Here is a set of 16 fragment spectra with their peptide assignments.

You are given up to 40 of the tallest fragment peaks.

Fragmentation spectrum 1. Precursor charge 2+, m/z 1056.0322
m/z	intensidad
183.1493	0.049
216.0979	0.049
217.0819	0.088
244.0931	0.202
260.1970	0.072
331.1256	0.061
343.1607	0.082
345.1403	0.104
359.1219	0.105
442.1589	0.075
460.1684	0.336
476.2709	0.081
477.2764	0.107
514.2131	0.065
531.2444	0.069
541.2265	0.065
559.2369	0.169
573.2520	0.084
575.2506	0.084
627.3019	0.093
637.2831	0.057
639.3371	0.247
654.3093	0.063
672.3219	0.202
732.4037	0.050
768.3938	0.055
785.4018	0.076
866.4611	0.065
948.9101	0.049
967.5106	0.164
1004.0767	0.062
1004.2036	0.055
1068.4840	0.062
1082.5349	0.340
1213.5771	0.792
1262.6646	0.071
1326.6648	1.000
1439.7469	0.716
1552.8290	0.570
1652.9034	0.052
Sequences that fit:
- TDQDVLIIMDTNIYSELK (99%)
Modified residues: none
Monoisotopic mass: 2110.0504 Da
Mass error: -0.3 ppm
Bonds covered: 13 of 17
Source protein: Isoleucine--tRNA ligase, cytoplasmic (ILS1, P09436)
Neutral mass: 2110.050 Da
Fragment matches: 260.20 y2+; 476.27 y4+; 639.34 y5+; 866.46 y7+; 967.51 y8+; 1082.53 y9+; 1213.58 y10+; 1326.66 y11+; 1439.75 y12+; 1552.83 y13+; 217.08 b2+; 345.14 b3+; 460.17 b4+; 559.24 b5+; 672.32 b6+; 785.40 b7+; 442.16 b4-H2O+; 541.23 b5-H2O+; 654.31 b6-H2O+; 531.24 a5+; 216.10 internal-TN; 244.09 internal-DQ; 331.13 internal-DTN; 343.16 internal-QDV; 359.12 internal-DQD

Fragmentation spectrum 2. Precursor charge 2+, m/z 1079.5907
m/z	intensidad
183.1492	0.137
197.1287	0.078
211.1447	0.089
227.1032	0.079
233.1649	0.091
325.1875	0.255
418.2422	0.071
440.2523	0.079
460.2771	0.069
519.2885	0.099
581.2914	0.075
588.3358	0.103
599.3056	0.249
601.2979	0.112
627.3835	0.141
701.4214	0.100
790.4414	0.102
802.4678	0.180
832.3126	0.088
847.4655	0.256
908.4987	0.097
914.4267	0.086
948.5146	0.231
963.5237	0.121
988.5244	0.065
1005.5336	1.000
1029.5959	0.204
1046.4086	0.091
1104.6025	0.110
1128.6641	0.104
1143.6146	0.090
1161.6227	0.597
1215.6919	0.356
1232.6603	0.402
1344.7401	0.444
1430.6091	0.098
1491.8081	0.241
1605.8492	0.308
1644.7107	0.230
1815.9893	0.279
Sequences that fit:
- LTQPINFESVNITLQEALK (99%)
Modified residues: none
Monoisotopic mass: 2157.1681 Da
Mass error: -0.6 ppm
Bonds covered: 12 of 18
Source protein: Ubiquitin carboxyl-terminal hydrolase 15 (UBP15, P50101)
Neutral mass: 2157.167 Da
Fragment matches: 460.28 y4+; 588.34 y5+; 701.42 y6+; 802.47 y7+; 1029.60 y9+; 1128.66 y10+; 1215.69 y11+; 1344.74 y12+; 1491.81 y13+; 1605.85 y14+; 1815.99 y16+; 908.50 y16++; 440.25 b4+; 963.52 y17-H2O++; 197.13 b2-H2O+; 325.19 b3-H2O+; 601.30 internal-PINFE

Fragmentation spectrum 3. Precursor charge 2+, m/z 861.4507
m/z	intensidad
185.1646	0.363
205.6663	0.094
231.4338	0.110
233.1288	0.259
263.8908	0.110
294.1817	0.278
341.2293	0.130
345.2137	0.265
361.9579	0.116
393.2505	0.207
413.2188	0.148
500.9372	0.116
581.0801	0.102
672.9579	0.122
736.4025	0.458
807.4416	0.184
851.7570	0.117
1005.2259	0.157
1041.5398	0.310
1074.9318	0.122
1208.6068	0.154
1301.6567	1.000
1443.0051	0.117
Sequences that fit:
- [Gln->pyro-Glu]-QPLVPYSFAPFFPTK (90%)
Modified residues: cyclisation to pyroglutamate on the N-terminus
Monoisotopic mass: 1720.8865 Da
Mass error: +0.2 ppm
Bonds covered: 5 of 14
Source protein: Protein translocation protein SEC63 (SEC63, P14906)
Neutral mass: 1720.887 Da
Fragment matches: 345.21 y3+; 736.40 y6+; 807.44 y7+; 1041.54 y9+; 1301.66 y11+; 294.18 a3+

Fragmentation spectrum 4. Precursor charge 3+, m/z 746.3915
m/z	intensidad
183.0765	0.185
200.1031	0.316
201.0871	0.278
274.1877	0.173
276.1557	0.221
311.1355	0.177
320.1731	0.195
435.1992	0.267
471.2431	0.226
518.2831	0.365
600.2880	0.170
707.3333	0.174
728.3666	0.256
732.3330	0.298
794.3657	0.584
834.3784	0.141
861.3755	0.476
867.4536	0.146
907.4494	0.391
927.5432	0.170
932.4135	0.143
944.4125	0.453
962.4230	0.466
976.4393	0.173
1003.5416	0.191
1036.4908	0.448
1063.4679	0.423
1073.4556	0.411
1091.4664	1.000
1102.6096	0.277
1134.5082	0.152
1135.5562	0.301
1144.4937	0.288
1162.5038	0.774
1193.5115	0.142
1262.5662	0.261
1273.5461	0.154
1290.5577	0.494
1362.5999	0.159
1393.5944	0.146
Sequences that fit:
- KVFKPSQGMVVEISNGNTSSK (90%)
Modified residues: none
Monoisotopic mass: 2236.1522 Da
Mass error: +0.2 ppm
Bonds covered: 6 of 20
Source protein: Fatty acid synthase subunit beta (FAS1, P07149)
Neutral mass: 2236.153 Da
Fragment matches: 707.33 y7+; 794.37 y8+; 907.45 y9+; 1036.49 y10+; 1135.56 y11+; 1003.54 b9+; 1102.61 b10+

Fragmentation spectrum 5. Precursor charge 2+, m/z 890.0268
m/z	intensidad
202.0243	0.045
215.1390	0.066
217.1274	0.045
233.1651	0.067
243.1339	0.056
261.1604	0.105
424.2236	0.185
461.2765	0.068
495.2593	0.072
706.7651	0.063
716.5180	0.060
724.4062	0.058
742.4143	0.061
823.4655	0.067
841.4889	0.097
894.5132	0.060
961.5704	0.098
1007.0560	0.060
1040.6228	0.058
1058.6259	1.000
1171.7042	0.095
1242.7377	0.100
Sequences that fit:
- LFYLALPPSVFLTVAK (90%)
Modified residues: none
Monoisotopic mass: 1778.0382 Da
Mass error: +0.5 ppm
Bonds covered: 6 of 15
Source protein: Glucose-6-phosphate 1-dehydrogenase (ZWF1, P11412)
Neutral mass: 1778.039 Da
Fragment matches: 961.57 y9+; 1058.63 y10+; 1171.70 y11+; 1242.74 y12+; 261.16 b2+; 424.22 b3+; 1040.62 y10-H2O+; 233.17 a2+; 215.14 internal-LT; 461.28 internal-YLAL; 495.26 internal-FYLA

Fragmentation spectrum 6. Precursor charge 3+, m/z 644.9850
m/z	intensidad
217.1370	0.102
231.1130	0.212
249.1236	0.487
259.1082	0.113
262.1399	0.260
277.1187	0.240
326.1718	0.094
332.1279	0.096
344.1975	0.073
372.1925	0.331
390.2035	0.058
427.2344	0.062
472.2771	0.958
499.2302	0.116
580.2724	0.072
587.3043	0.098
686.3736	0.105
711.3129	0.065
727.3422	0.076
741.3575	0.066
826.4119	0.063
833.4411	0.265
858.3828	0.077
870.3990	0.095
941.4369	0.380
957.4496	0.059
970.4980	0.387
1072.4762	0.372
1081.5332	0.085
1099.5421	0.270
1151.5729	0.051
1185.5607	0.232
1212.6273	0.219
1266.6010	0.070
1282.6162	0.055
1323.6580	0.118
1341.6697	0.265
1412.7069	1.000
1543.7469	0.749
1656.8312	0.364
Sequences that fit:
- EFLMAEIEHFVDPLDK (99%)
Modified residues: none
Monoisotopic mass: 1931.9339 Da
Mass error: -0.4 ppm
Bonds covered: 12 of 15
Source protein: Glycine--tRNA ligase 1, mitochondrial (GRS1, P38088)
Neutral mass: 1931.933 Da
Fragment matches: 262.14 y2+; 472.28 y4+; 587.30 y5+; 686.37 y6+; 833.44 y7+; 970.50 y8+; 1099.54 y9+; 1212.63 y10+; 1341.67 y11+; 1412.71 y12+; 1543.75 y13+; 1656.83 y14+; 277.12 b2+; 390.20 b3+; 1081.53 y9-H2O+; 1323.66 y11-H2O+; 259.11 b2-H2O+; 372.19 b3-H2O+; 249.12 a2+; 326.17 internal-DPL; 332.13 internal-MAE; 499.23 internal-HFVD

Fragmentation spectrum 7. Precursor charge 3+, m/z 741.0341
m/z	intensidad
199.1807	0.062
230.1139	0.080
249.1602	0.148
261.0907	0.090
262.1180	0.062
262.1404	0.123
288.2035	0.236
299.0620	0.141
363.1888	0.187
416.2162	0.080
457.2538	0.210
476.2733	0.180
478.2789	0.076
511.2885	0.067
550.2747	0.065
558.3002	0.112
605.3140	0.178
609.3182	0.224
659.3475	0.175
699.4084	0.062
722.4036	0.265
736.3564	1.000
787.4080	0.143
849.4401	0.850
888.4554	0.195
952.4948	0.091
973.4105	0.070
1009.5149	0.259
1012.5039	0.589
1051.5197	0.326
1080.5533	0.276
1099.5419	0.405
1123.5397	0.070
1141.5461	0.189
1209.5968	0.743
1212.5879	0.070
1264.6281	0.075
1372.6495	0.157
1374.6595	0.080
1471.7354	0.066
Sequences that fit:
- ILNHMIETGAEYIMELTDK (99%)
Modified residues: none
Monoisotopic mass: 2220.0806 Da
Mass error: -0.1 ppm
Bonds covered: 13 of 18
Source protein: UTP--glucose-1-phosphate uridylyltransferase (UGP1, P32861)
Neutral mass: 2220.080 Da
Fragment matches: 262.14 y2+; 363.19 y3+; 476.27 y4+; 605.31 y5+; 736.36 y6+; 849.44 y7+; 1012.50 y8+; 1141.55 y9+; 1212.59 y10+; 478.28 b4+; 609.32 b5+; 722.40 b6+; 952.49 b8+; 1009.51 b9+; 1080.55 b10+; 1209.60 b11+; 1372.65 b12+; 416.22 y7-H2O++; 1123.54 y9-H2O+; 199.18 a2+; 230.11 internal-TGA; 261.09 internal-ME

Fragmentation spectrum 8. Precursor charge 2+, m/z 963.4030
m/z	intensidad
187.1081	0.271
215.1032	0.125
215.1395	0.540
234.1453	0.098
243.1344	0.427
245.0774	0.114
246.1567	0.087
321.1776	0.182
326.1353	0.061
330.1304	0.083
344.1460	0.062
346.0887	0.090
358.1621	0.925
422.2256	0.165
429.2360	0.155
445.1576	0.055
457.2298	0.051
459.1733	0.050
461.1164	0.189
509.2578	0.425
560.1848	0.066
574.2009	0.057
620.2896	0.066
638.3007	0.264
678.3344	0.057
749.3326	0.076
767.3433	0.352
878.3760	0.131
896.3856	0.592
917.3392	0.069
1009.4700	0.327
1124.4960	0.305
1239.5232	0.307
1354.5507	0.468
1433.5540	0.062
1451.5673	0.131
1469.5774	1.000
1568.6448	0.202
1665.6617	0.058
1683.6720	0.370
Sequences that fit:
- LEDVDDDDIEEESTSSK (99%)
Modified residues: none
Monoisotopic mass: 1924.7909 Da
Mass error: +0.3 ppm
Bonds covered: 14 of 16
Source protein: Ribosome biogenesis protein MAK21 (MAK21, Q12176)
Neutral mass: 1924.791 Da
Fragment matches: 234.15 y2+; 321.18 y3+; 422.23 y4+; 509.26 y5+; 638.30 y6+; 767.34 y7+; 896.39 y8+; 1009.47 y9+; 1124.50 y10+; 1239.52 y11+; 1354.55 y12+; 1469.58 y13+; 1568.64 y14+; 1683.67 y15+; 243.13 b2+; 358.16 b3+; 457.23 b4+; 917.34 b8+; 620.29 y6-H2O+; 749.33 y7-H2O+; 878.38 y8-H2O+; 1451.57 y13-H2O+; 1665.66 y15-H2O+; 215.14 a2+; 429.24 a4+; 187.11 internal-DV-CO; 215.10 internal-DV; 245.08 internal-ED; 326.14 internal-EDV-H2O; 330.13 internal-DVD; 344.15 internal-EDV; 346.09 internal-DDD; 445.16 internal-DVDD; 459.17 internal-EDVD; 461.12 internal-DDDD

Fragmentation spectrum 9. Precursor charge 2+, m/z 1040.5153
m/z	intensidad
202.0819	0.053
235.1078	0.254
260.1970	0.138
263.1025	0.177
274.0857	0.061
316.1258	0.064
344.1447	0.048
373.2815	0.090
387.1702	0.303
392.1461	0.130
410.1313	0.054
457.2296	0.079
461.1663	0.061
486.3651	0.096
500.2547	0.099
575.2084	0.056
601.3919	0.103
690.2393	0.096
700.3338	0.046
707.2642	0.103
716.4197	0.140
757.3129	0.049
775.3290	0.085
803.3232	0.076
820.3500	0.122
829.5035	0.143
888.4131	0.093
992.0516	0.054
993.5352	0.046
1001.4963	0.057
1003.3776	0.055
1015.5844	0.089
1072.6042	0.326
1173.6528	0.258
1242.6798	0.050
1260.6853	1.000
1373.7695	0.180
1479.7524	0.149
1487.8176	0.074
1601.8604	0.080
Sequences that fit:
- DFESNNISTGWLDDLILK (99%)
Modified residues: none
Monoisotopic mass: 2079.0161 Da
Mass error: -0.0 ppm
Bonds covered: 15 of 17
Source protein: Acetyl-CoA carboxylase, mitochondrial (HFA1, P32874)
Neutral mass: 2079.016 Da
Fragment matches: 260.20 y2+; 373.28 y3+; 486.37 y4+; 601.39 y5+; 716.42 y6+; 829.50 y7+; 1015.58 y8+; 1072.60 y9+; 1173.65 y10+; 1260.69 y11+; 1373.77 y12+; 1487.82 y13+; 1601.86 y14+; 263.10 b2+; 392.15 b3+; 707.26 b6+; 820.35 b7+; 1242.68 y11-H2O+; 461.17 b4-H2O+; 575.21 b5-H2O+; 690.24 b6-NH3+; 803.32 b7-NH3+; 235.11 a2+; 202.08 internal-SN; 316.13 internal-SNN; 344.14 internal-LDD; 457.23 internal-LDDL

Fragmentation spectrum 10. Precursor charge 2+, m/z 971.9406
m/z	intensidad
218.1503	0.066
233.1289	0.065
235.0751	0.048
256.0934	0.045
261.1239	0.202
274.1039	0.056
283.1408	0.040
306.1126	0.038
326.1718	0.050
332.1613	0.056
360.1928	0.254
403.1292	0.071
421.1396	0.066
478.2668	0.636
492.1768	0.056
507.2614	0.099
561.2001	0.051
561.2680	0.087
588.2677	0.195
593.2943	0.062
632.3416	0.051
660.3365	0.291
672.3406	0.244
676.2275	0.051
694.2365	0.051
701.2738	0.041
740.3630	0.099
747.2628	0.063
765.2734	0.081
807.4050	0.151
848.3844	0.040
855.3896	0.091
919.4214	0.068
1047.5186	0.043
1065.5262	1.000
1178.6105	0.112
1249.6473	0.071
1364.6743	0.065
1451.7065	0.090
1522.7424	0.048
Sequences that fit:
- ADSM[Oxidation]ASDAIPIDFDPYAK (99%)
Modified residues: oxidation on M4
Monoisotopic mass: 1941.8666 Da
Mass error: +0.0 ppm
Bonds covered: 12 of 17
Source protein: Coatomer subunit alpha (COP1, P53622)
Neutral mass: 1941.867 Da
Fragment matches: 218.15 y2+; 478.27 y4+; 593.29 y5+; 740.36 y6+; 855.39 y7+; 1065.53 y9+; 1178.61 y10+; 1249.65 y11+; 1364.67 y12+; 1451.71 y13+; 1522.74 y14+; 274.10 b3+; 421.14 b4+; 492.18 b5+; 694.24 b7+; 765.27 b8+; 1047.52 y9-H2O+; 256.09 b3-H2O+; 403.13 b4-H2O+; 561.20 b6-H2O+; 676.23 b7-H2O+; 701.27 b8-CH4SO+; 747.26 b8-H2O+; 233.13 internal-PY-CO; 235.08 internal-SM[Oxidation]; 261.12 internal-PY; 306.11 internal-SM[Oxidation]A; 326.17 internal-PID; 332.16 internal-PYA; 588.27 internal-PIDFD

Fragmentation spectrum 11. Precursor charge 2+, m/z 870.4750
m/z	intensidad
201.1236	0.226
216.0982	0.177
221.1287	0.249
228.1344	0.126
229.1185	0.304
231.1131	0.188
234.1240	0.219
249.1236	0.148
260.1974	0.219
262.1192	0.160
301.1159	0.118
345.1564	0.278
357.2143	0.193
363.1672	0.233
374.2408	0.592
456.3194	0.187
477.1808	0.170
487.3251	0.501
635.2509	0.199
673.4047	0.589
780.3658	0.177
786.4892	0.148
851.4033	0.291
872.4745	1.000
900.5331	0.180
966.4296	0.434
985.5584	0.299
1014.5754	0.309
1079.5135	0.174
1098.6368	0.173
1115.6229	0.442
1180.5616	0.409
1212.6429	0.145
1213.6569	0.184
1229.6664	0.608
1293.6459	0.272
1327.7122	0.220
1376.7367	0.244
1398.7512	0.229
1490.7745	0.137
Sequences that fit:
- EVIANDLLPEAVESIK (99%)
Modified residues: none
Monoisotopic mass: 1738.9353 Da
Mass error: +0.1 ppm
Bonds covered: 7 of 15
Source protein: tRNA (guanine(26)-N(2))-dimethyltransferase, mitochondrial (TRM1, P15565)
Neutral mass: 1738.935 Da
Fragment matches: 260.20 y2+; 872.47 y8+; 985.56 y9+; 1098.64 y10+; 1327.71 y12+; 1398.75 y13+; 229.12 b2+; 201.12 a2+; 301.12 internal-AND

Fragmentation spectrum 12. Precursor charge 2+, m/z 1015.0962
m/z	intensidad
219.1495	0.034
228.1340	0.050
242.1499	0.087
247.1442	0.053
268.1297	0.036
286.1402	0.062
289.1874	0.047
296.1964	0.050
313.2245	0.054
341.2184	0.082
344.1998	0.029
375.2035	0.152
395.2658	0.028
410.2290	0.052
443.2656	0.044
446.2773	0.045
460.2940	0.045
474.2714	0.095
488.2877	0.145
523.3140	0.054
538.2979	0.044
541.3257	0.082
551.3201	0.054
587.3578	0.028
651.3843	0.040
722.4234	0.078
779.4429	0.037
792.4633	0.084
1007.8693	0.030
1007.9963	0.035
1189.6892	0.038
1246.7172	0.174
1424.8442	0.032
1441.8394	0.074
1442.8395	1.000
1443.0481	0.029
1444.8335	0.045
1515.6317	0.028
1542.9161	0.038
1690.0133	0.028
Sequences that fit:
- IGAVFVPVGGGGLIAGIGAYLK (90%)
Modified residues: none
Monoisotopic mass: 2028.1772 Da
Mass error: +0.3 ppm
Bonds covered: 8 of 21
Source protein: Threonine dehydratase, mitochondrial (ILV1, P00927)
Neutral mass: 2028.178 Da
Fragment matches: 551.32 y5+; 792.46 y8+; 1189.69 y13+; 1246.72 y14+; 1442.84 y16+; 242.15 b3+; 341.22 b4+; 488.29 b5+; 587.36 b6+; 313.22 a4+; 460.29 a5+; 219.15 internal-VF-CO; 228.13 internal-GAV; 247.14 internal-VF; 296.20 internal-VPV; 344.20 internal-FVP; 375.20 internal-GAVF; 443.27 internal-VFVP

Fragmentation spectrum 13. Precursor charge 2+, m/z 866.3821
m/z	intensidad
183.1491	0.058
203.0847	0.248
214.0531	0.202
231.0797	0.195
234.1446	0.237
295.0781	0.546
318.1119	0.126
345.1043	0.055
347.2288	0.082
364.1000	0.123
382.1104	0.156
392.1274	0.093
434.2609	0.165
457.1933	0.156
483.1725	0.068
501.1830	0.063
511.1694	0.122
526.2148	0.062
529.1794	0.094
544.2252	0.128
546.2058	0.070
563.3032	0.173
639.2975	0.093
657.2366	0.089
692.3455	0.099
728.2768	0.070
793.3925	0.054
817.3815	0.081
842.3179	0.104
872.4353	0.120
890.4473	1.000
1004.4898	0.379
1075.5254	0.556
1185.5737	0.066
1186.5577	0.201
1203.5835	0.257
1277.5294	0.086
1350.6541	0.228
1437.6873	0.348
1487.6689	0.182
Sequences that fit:
- M[Oxidation]M[Oxidation]SFQANPTEESISK (99%)
Modified residues: oxidation on M1 and oxidation on M2
Monoisotopic mass: 1730.7491 Da
Mass error: +0.3 ppm
Bonds covered: 12 of 14
Source protein: DNA-directed RNA polymerases I, II, and III subunit RPABC1 (RPB5, P20434)
Neutral mass: 1730.750 Da
Fragment matches: 234.14 y2+; 347.23 y3+; 434.26 y4+; 563.30 y5+; 692.35 y6+; 793.39 y7+; 890.45 y8+; 1004.49 y9+; 1075.53 y10+; 1203.58 y11+; 1350.65 y12+; 1437.69 y13+; 295.08 b2+; 382.11 b3+; 529.18 b4+; 657.24 b5+; 728.28 b6+; 842.32 b7+; 872.44 y8-H2O+; 1185.57 y11-H2O+; 1186.56 y11-NH3+; 231.08 b2-CH4SO+; 318.11 b3-CH4SO+; 364.10 b3-H2O+; 511.17 b4-H2O+; 501.18 a4+; 457.19 internal-PTEE; 544.23 internal-PTEES

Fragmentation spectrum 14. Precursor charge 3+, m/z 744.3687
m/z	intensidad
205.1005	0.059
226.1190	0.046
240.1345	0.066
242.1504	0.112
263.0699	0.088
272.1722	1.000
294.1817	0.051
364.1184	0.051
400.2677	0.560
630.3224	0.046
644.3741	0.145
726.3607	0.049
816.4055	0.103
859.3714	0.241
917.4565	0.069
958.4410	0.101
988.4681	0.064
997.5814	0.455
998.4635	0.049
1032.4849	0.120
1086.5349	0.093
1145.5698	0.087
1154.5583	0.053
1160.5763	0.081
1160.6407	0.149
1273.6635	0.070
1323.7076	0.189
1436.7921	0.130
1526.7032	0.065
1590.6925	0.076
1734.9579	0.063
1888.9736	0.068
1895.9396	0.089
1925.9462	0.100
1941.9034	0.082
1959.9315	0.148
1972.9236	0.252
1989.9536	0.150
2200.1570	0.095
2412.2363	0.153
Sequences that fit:
- KLQWM[Oxidation]VDKDLVGNWDDPR (90%)
Modified residues: oxidation on M5
Monoisotopic mass: 2230.0841 Da
Mass error: +0.1 ppm
Bonds covered: 5 of 17
Source protein: Glutamate--tRNA ligase, cytoplasmic (GUS1, P46655)
Neutral mass: 2230.084 Da
Fragment matches: 272.17 y2+; 859.37 y7+; 958.44 y8+; 917.46 b7+; 1160.58 b9+; 1273.66 b10+; 1959.93 b16+; 1895.94 b16-CH4SO+; 1941.90 b16-H2O+

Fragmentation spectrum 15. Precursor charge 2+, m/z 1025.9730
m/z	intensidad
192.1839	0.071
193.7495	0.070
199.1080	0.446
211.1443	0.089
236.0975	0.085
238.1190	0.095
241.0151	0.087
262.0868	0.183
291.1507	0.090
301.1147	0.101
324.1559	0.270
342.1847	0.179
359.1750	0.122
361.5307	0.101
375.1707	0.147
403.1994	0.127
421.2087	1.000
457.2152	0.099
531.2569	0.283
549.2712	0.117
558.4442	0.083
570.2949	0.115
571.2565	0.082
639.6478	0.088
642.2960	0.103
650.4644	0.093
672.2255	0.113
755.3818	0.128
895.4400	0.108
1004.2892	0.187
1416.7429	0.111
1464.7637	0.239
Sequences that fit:
- DGQPLMLMNSAMNVQPTGF (90%)
Modified residues: none
Monoisotopic mass: 2049.9322 Da
Mass error: -0.4 ppm
Bonds covered: 6 of 18
Source protein: Clathrin heavy chain (CHC1, P22137)
Neutral mass: 2049.931 Da
Fragment matches: 324.16 y3+; 421.21 y4+; 549.27 y5+; 301.11 b3+; 642.30 b6+; 755.38 b7+; 403.20 y4-H2O+; 531.26 y5-H2O+; 199.11 internal-PT; 211.14 internal-PL; 342.18 internal-PLM; 359.18 internal-LMN

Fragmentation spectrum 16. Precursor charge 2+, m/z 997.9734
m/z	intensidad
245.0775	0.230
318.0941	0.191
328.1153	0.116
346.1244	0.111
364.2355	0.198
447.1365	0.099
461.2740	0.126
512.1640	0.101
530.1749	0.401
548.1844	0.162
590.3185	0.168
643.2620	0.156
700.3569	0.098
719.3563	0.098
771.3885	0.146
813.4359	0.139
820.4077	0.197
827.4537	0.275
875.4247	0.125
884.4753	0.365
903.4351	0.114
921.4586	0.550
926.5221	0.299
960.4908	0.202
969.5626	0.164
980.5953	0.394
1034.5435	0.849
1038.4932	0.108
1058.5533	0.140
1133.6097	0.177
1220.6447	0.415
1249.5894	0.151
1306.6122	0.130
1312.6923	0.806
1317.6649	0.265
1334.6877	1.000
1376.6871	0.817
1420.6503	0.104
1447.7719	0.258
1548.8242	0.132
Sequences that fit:
- SDDETINSVITTEENTVK (99%)
Modified residues: none
Monoisotopic mass: 1993.9328 Da
Mass error: -0.3 ppm
Bonds covered: 12 of 17
Source protein: Eukaryotic initiation factor 4F subunit p130 (TIF4632, P39936)
Neutral mass: 1993.932 Da
Fragment matches: 461.27 y4+; 590.32 y5+; 719.36 y6+; 820.41 y7+; 921.46 y8+; 1034.54 y9+; 1133.61 y10+; 1220.64 y11+; 1334.69 y12+; 1447.77 y13+; 1548.82 y14+; 318.09 b3+; 447.14 b4+; 548.18 b5+; 1317.66 y12-NH3+; 530.17 b5-H2O+; 643.26 b6-H2O+; 245.08 internal-DE; 328.12 internal-DET-H2O; 346.12 internal-DET

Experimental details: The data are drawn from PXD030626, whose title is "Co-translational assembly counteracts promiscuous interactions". Sample from Saccharomyces cerevisiae. The proteins underwent trypsin digestion. Spectra from Orbitrap Fusion Lumos. Where isotope peaks gave a fragment's charge, it was converted to its singly charged m/z.